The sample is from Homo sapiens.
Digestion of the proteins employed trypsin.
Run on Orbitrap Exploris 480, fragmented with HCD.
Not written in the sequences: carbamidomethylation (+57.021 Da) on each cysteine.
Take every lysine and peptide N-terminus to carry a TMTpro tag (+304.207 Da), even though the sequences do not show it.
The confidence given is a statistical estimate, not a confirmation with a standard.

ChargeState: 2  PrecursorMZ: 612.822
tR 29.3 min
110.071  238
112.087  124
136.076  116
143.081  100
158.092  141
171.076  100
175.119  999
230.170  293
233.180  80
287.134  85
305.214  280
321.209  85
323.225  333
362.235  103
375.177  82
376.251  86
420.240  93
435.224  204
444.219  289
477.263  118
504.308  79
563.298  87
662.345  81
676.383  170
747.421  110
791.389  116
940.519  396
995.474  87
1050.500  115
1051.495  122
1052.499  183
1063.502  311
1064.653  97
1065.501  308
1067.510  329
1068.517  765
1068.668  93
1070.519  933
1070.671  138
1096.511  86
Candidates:
  EELASSER (prob. 0.99)
Chemical formula: C44[13C]7H86N12[15N]2O20
Monoisotopic mass: 1223.6318 Da
Bonds covered: 5 of 7
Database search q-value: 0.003
Source protein: Myosin-10 (MYH10, P35580)
Location: 1694-1701
Species: Homo sapiens
Neutral mass: 1223.629 Da
Stretches of unproven order: S5-E7
Fragment ions: R-NH3 immonium (112.087), y1-NH3 (158.092), y1 (175.119), y2-NH3 (287.134), intact tag (305.214), b2 (563.298), y6 (662.345), b3 (676.383), b4 (747.421), y7 (791.389)